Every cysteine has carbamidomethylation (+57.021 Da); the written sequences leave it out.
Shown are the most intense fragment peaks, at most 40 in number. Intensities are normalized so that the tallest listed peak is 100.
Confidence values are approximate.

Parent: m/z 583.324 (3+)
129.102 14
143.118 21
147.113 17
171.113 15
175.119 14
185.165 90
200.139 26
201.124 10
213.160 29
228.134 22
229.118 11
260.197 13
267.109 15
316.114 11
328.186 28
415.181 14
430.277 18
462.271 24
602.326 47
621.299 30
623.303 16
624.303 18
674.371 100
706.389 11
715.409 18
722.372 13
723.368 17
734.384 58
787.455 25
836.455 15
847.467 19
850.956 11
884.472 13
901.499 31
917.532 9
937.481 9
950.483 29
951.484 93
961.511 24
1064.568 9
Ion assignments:
- y1 +K, 147.113
- y2 +I, 260.197
- y6, 674.371
- y7 +I, 787.455
- y8 +N, 901.499
- y13+++, 462.271
- b2 +EH, 267.109
- b6, 621.299
- b7 +L, 734.384
- b8 +L, 847.467
- b9 +N, 961.511
- y1-H2O, 129.102
- y8-NH3, 884.472
- a7, 706.389
- internal-GEE, 316.114
- internal-GEEV, 415.181
What it could be:
  EHPTVGLLNIGEEVIK (near certain, 99%)
Calculated monoisotopic mass: 1746.9516 Da | Intensity explained: 42% | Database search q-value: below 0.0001 | Source protein: Phosphate acyltransferase (plsX, Q0K8L8) | Protein's organism: Cupriavidus necator | Neutral mass: 1746.950 Da | Order not shown by the fragments: E1-H2, T4-G6, G11-V14

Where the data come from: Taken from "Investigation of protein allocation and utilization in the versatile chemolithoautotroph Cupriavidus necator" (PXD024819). Sample from Cupriavidus necator H16. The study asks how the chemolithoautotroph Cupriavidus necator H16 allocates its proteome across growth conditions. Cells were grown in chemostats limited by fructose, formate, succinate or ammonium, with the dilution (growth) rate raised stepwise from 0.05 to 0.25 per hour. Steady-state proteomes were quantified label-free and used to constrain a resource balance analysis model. Experimental condition: strain: H16 (DSM 428); genome: GCA_000009285.2; material: whole cells; setting: chemostat steady state; medium: minimal medium, ammonium limitation (fructose carbon source); dilution rate: 0.20 per hour. The proteins were cleaved with trypsin. Instrument: Q Exactive HF, HCD.